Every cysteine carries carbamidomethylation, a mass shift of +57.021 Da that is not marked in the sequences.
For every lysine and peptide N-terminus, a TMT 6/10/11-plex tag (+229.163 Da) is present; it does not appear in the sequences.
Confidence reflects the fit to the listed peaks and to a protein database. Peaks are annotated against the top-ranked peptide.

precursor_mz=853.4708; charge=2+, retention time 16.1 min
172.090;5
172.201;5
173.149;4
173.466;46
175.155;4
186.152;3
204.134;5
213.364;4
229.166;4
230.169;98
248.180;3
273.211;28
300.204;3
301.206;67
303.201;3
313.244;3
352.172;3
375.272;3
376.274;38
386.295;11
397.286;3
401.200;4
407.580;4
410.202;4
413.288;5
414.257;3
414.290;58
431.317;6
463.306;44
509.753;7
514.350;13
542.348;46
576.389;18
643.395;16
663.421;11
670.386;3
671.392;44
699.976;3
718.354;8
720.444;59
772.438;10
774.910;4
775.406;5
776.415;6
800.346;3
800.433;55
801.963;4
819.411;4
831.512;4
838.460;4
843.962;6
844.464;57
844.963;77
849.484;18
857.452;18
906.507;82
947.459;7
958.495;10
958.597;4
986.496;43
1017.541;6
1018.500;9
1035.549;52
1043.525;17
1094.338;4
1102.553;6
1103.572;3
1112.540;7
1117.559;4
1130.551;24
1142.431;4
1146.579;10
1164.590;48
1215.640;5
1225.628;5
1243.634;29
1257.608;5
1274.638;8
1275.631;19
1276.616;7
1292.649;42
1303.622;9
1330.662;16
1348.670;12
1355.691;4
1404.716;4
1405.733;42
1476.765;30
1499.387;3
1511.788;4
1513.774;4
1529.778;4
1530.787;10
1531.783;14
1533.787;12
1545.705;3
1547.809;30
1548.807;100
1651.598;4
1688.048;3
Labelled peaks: y1 +K at 376.274; y2 +S at 463.306; y3 +L at 576.389; y4 +S at 663.421; y5 +G at 720.444; y6 +E at 849.484; y7 +G at 906.507; y8 +E at 1035.549; y9 +E at 1164.590; y10 +Q at 1292.649; y11 +L at 1405.733; b1 +A at 301.206; b2 +L at 414.290; b3 +Q at 542.348; b4 +E at 671.392; b5 +E at 800.433; b6 +G at 857.452; b7 +E at 986.496; b8 +G at 1043.525; b9 +S at 1130.551; b10 +L at 1243.634; b11 +S at 1330.662; y8-H2O at 1017.541; y9-H2O at 1146.579; y10-H2O at 1274.638; y10-NH3 at 1275.631; b9-H2O at 1112.540; b10-H2O at 1225.628; a1 at 273.211; a2 at 386.295; a3 at 514.350; a4 at 643.395; a5 at 772.438; a7 at 958.495; a9 at 1102.553; a10 at 1215.640; p-H2O(2+) at 844.464; p-NH3(2+) at 844.963; whole tag at 230.169
Possible peptides:
* ALQEEGEGSLSK (firm, 99%)
Molecular formula: C67[13C]8H126N16[15N]2O26
Calculated mass: 1704.9300 Da
Mass error: -1.7 ppm
Intensity explained: 72%
Residues the ladder does not order: none

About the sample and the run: The sample material stems from Thermochaetoides thermophila. The sample: strain: CGMCC 3.17990; material: mycelium; medium: CCM medium; time: 3 days growth; temperature: 30, 50 and 55 °C mixed in one TMT set; fraction: 5. Digestion was done with trypsin. Spectra were recorded on Q Exactive Plus using HCD fragmentation.